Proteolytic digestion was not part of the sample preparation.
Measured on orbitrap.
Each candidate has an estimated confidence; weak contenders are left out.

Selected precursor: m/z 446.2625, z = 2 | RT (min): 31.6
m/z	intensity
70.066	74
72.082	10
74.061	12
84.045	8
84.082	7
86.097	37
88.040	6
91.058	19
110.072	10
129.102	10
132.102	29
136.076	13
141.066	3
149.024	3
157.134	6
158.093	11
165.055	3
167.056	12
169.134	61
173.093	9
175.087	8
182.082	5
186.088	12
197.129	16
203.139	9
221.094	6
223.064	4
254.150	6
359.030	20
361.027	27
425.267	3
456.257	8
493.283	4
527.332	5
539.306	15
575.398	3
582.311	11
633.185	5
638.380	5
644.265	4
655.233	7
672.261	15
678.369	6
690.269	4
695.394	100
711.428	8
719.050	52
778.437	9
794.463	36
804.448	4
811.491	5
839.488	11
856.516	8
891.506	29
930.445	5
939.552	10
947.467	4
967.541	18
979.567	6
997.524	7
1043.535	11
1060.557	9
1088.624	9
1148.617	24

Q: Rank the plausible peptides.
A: PVGVNHRL
Estimated confidence: near certain, 99%
Runners-up: -

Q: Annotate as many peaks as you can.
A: {"y(6)": 695.394, "imm(P)": 70.066, "a(2)": 169.134, "imm(L/I)": 86.097, "y(7)": 794.463, "y(1)": 132.102, "b(2)": 197.129, "y(4)": 539.306, "imm(H)": 110.072, "imm(V)": 72.082, "b(3)": 254.150, "y(6)-NH3": 678.369, "y(5)": 638.380, "y(3)": 425.267}

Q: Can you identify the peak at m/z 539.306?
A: The ion at m/z 539.306 is y(4), corresponding to the last 4 residues (NHRL), charge 1+.